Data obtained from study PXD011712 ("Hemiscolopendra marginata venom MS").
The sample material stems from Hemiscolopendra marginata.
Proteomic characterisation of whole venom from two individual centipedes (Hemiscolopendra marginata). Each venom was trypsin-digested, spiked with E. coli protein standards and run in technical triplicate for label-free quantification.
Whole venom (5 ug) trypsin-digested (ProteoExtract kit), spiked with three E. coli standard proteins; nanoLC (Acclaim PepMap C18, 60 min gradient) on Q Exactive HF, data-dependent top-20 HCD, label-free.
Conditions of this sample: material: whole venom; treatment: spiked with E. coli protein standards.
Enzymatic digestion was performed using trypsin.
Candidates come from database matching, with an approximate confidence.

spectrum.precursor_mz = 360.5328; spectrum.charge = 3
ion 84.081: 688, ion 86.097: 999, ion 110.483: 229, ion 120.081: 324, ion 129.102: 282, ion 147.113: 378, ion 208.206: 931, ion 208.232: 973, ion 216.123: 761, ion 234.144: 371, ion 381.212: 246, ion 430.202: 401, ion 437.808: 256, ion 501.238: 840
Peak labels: 147.113 = y1 +K, 234.144 = y2 +S, 381.212 = y3 +F, 430.202 = b4, 501.238 = b5 +A, 129.102 = y1-H2O, 84.081 = Imm-K-NH3, 120.081 = Imm-F
Leading candidate: TRGDAVVFSK
Reliability: very strong, 99%
Modifications: none | Formula: C47H78N14O15 | Precursor mass error: -0.5 ppm | Intensity explained: 46% | Backbone bonds with an ion: 5 of 9 | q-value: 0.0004 | Protein: Venom protein (A0A646QII8) | Residues whose order the peaks leave open: T1-D4